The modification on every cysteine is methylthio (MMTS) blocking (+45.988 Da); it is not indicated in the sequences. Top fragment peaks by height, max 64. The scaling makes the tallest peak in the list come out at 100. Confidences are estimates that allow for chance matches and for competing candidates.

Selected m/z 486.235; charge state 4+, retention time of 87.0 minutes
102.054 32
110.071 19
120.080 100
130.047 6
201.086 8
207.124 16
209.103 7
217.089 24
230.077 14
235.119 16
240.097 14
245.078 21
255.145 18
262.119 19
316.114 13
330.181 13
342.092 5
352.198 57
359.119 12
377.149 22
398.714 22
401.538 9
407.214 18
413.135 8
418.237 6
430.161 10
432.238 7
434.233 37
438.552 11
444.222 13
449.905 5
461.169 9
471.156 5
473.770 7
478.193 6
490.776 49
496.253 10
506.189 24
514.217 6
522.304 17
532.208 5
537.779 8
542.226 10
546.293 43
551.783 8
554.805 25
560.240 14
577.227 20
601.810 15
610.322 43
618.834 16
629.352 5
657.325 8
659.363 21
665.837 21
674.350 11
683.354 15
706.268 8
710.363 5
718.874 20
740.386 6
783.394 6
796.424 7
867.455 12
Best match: FNDEAQ[Deamidated]QQLAHHGLPHV
Certainty: fairly confident
Modifications: deamidation on Q6 | Share of listed intensity explained: 73% | Backbone bonds with an ion: 13 of 16 | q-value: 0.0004 | Observed mass: 1940.911 Da | Stretches of unproven order: F1-N2, G13-L14, H16-V17
Peak identities: 255.145: y2 | 352.198: y3 | 522.304: y5 | 659.363: y6 | 796.424: y7 | 398.714: y7(2+) | 867.455: y8 | 434.233: y8(2+) | 490.776: y9(2+) | 554.805: y10(2+) | 618.834: y11(2+) | 683.354: y12(2+) | 718.874: y13(2+) | 783.394: y14(2+) | 262.119: b2 | 377.149: b3 | 506.189: b4 | 577.227: b5 | 706.268: b6 | 546.293: y10-NH3(2+) | 610.322: y11-NH3(2+) | 710.363: y13-NH3(2+) | 478.193: a4 | 201.086: internal EA | 207.124: internal PH-CO | 209.103: internal AH | 230.077: internal ND | 235.119: internal PH | 245.078: internal DE | 316.114: internal DEA | 359.119: internal NDE | 430.161: internal NDEA | 102.054: immonium E | 110.071: immonium H | 120.080: immonium F

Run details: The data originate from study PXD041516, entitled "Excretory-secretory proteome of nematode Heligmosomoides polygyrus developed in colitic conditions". The material is from Heligmosomoides polygyrus bakeri. The study compares the excretory-secretory proteins of Heligmosomoides polygyrus bakeri fourth-stage larvae, males and females, that developed in mice with dextran sulphate sodium-induced colitis or in untreated control mice. Larvae were collected six days after infection, cultured by sex, and their secreted proteins identified by LC-MS/MS. Protease used: trypsin. Which instrument? LTQ Orbitrap Elite.